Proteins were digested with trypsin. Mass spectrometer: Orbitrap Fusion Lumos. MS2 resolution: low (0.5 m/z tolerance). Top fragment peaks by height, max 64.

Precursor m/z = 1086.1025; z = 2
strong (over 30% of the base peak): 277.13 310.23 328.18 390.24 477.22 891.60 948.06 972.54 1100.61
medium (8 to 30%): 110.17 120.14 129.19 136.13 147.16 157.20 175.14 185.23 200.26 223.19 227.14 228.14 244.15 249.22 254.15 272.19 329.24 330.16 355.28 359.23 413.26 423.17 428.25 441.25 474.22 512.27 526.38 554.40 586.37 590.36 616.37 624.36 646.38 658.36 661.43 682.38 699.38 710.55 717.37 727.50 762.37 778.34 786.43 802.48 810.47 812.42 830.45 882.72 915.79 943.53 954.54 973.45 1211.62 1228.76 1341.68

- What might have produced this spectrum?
  * FELPETILQKPITALSGGEK (prob. 99%)

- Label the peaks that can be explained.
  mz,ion
147.16,y1
477.22,y5
590.36,y6
661.43,y7
762.37,y8
972.54,y10
1100.61,y11
1228.76,y12
1341.68,y13
948.06,y18++
277.13,b2
616.37,b5
717.37,b6
830.45,b7
943.53,b8
129.19,y1-H2O
954.54,y10-H2O
699.38,b6-H2O
812.42,b7-H2O
249.22,a2
802.48,a7
390.24,y4 or b3
891.60,y17++ or b16++
973.45,y10 13C

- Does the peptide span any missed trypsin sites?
  It has none.

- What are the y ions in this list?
  y1, y5, y6, y7, y8, y10, y11, y12, y13 and y18.

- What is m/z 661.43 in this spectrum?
  Assignment for m/z 661.43: y7, i.e. the last 7 residues (ALSGGEK), charge 1+.

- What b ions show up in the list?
  b2, b5, b6, b7 and b8.